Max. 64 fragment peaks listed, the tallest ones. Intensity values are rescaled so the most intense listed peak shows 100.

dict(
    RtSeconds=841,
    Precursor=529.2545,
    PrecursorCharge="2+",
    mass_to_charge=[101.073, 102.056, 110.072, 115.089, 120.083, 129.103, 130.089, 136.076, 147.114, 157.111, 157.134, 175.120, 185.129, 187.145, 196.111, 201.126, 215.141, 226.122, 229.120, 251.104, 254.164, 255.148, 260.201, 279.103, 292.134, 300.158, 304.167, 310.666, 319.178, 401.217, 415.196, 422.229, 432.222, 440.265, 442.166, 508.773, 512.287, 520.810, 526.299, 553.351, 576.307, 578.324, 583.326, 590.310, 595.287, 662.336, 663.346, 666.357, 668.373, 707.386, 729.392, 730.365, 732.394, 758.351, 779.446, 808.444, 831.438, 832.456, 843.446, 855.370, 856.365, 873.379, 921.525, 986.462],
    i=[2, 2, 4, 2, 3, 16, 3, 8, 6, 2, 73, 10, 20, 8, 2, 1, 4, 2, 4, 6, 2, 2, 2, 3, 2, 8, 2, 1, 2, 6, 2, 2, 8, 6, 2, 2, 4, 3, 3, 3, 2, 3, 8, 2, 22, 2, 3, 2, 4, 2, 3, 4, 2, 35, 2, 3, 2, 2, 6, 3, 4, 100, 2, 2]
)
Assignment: AIDYYQER, high, 99%
Bond coverage: 7 of 7
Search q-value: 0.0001
Protein match: NADH oxidase (DEACI_0915, A0A8S0VW01)
Position in protein: 40-47
Observed mass: 1056.494 Da
Order not shown by the fragments: none
Ions assigned:
873.379	y6
157.134	a2
758.351	y5
595.287	y4
185.129	b2
175.120	y1
432.222	y3
136.076	imm Y
300.158	b3
229.120	internal ID
855.370	y6-H2O
304.167	y2
157.111	y1-H2O
986.462	y7
102.056	imm E
415.196	y3-NH3
442.166	internal DYY
101.073	imm Q
201.126	internal ID-CO

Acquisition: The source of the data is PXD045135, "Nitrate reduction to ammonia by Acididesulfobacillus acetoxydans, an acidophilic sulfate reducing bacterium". Derived from Acididesulfobacillus acetoxydans. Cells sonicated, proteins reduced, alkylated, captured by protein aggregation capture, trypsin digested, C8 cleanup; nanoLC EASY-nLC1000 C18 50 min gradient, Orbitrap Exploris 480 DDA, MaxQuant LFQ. Experimental condition: strain: DSM 29876; material: cells; medium: anoxic basal medium with glycerol and yeast extract; time: mid-exponential phase; treatment: sulfate as electron acceptor (20 mM sulfate). Cleaved with trypsin. Recorded with HCD fragmentation (instrument: Orbitrap Exploris 480).